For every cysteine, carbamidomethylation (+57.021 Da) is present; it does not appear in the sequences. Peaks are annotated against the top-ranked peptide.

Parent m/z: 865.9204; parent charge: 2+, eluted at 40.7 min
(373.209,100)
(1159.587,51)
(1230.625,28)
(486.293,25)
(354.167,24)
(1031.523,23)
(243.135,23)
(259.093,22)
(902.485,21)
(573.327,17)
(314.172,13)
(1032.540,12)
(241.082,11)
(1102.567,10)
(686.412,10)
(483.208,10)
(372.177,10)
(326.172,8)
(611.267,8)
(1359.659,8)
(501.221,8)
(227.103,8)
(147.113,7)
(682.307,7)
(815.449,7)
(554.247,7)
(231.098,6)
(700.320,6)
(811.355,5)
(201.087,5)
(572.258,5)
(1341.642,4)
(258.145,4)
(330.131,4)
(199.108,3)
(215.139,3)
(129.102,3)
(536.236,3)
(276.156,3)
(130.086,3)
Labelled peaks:
mz,ion
147.113,y1 +K
276.156,y2 +E
373.209,y3 +P
486.293,y4 +L
573.327,y5 +S
686.412,y6 +L
815.449,y7 +E
902.485,y8 +S
1031.523,y9 +E
1102.567,y10 +A
1159.587,y11 +G
1230.625,y12 +A
1359.659,y13 +E
259.093,b2 +EE
372.177,b3 +L
501.221,b4 +E
572.258,b5 +A
700.320,b7 +GA
129.102,y1-H2O
130.086,y1-NH3
258.145,y2-H2O
241.082,b2-H2O
354.167,b3-H2O
483.208,b4-H2O
554.247,b5-H2O
611.267,b6-H2O
682.307,b7-H2O
811.355,b8-H2O
231.098,a2
199.108,internal-PE-CO
201.087,internal-EA
215.139,internal-EL-CO
227.103,internal-PE
243.135,internal-EL
314.172,internal-LEA
Sequences that fit:
* EELEAGAESELSLPEK 99%
Calculated monoisotopic mass: 1729.8258 Da
Precursor mass error: +0.3 ppm
Share of listed intensity explained: 94%
Bond coverage: 14 of 15
Species: Homo sapiens
Order not fixed by the main ion series: none

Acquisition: This one is from Homo sapiens. Fragmentation = HCD.